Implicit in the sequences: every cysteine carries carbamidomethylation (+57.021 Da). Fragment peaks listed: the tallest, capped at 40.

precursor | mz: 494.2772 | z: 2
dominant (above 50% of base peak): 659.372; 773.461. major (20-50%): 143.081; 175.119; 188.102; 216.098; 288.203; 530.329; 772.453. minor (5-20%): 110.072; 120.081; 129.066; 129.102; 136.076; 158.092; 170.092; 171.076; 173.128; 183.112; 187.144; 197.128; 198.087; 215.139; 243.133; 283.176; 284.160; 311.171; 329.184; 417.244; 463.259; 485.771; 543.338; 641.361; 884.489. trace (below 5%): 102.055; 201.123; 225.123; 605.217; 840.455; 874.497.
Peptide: NTIEIELR
Estimated probability: 99%
PTMs: none
Calculated monoisotopic mass: 986.5397 Da
Order taken from the database: N1-T2
Peak labels: 102.055 is imm(E); 158.092 is y(1)-NH3; 175.119 is y(1); 187.144 is int. TI-CO; 188.102 is a(2); 197.128 is int. TI-H2O; 198.087 is b(2)-H2O; 215.139 is int. TI; 216.098 is b(2); 225.123 is int. IE-H2O; 243.133 is int. IE; 288.203 is y(2); 311.171 is b(3)-H2O; 329.184 is b(3); 417.244 is y(3); 530.329 is y(4); 641.361 is y(5)-H2O; 659.372 is y(5); 772.453 is y(6)

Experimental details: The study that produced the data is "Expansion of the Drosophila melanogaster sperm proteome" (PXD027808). The sample is from Drosophila melanogaster. Sample details: strain: w1118; material: sperm from seminal vesicles; time: 7 days old; medium: cornmeal medium. Digestion: trypsin. Acquisition instrument: Q Exactive.